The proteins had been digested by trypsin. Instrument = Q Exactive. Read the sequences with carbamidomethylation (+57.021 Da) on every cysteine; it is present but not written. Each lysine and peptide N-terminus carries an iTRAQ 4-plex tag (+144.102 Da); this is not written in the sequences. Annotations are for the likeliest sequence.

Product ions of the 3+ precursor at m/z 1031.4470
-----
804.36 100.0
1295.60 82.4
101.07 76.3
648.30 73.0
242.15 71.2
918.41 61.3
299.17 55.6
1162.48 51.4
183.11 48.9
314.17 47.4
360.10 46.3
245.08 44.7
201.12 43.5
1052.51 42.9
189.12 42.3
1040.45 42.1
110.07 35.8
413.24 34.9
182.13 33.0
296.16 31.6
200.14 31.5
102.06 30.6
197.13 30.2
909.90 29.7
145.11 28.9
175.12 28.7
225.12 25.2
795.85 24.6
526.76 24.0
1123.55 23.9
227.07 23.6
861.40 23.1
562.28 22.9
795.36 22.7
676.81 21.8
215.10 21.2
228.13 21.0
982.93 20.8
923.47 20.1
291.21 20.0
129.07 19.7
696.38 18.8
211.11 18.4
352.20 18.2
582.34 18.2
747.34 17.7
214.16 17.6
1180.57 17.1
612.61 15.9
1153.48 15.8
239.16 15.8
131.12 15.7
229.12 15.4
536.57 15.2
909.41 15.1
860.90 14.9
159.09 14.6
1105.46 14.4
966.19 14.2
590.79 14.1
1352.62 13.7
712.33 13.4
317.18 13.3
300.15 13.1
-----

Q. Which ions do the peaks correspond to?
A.
m/z 189.12: y2
m/z 317.18: y3
m/z 923.47: b7
m/z 1052.51: b8
m/z 526.76: b8^2
m/z 1123.55: b9
m/z 562.28: b9^2
m/z 1180.57: b10
m/z 590.79: b10^2
m/z 1295.60: b11
m/z 648.30: b11^2
m/z 1352.62: b12
m/z 676.81: b12^2
m/z 712.33: b13^2
m/z 299.17: y3-H2O
m/z 300.15: y3-NH3
m/z 413.24: y4-NH3
m/z 804.36: b15-H3PO4^2
m/z 860.90: b16-H3PO4^2
m/z 918.41: b17-H3PO4^2
m/z 982.93: b18-H3PO4^2
m/z 1040.45: b19-H3PO4^2
m/z 1162.48: b21-H3PO4^2
m/z 129.07: int. AG
m/z 200.14: int. QV-CO
m/z 201.12: int. DL-CO
m/z 214.16: int. LQ-CO
m/z 227.07: int. DE-H2O
m/z 228.13: int. QV
m/z 229.12: int. DL
m/z 242.15: int. LQ
m/z 245.08: int. DE
m/z 360.10: int. DED
m/z 101.07: imm. Q
m/z 102.06: imm. E
m/z 145.11: cleaved tag
m/z 861.40: b16-H3PO4^2 13C

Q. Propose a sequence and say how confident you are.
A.
1. STRFGTEEAGDGAS(+79.97)DLDEDEDLQIQVA (secure)

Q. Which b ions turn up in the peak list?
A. b7, b8, b9, b10, b11, b12 and b13.